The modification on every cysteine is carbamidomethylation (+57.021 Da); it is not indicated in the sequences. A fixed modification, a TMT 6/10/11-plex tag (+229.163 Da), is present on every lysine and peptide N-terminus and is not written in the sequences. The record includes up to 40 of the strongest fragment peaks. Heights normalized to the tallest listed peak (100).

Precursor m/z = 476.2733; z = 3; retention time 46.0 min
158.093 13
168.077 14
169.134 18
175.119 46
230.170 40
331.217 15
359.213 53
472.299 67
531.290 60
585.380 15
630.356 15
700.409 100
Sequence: ELLDPVIQDR
Reliability: almost certain
Calculated mass: 1425.8030 Da
Precursor error: -3.5 ppm
Bonds covered: 7 of 9
Protein match: creatine kinase (ckba, A0A8M6Z2B4)
Position in protein: 88-97
Taxon: Danio rerio
Interpreted peaks: 700.409 is b4 | 472.299 is b2 | 531.290 is y4 | 359.213 is b1 | 175.119 is y1 | 230.170 is tag ion | 331.217 is a1 | 630.356 is y5 | 585.380 is b3 | 158.093 is y1-NH3

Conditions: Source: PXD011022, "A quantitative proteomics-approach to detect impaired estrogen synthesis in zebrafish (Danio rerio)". Sample from Danio rerio. Sample details: material: testis; time: 21 days exposure. The proteins were cleaved with trypsin. Instrument: Q Exactive.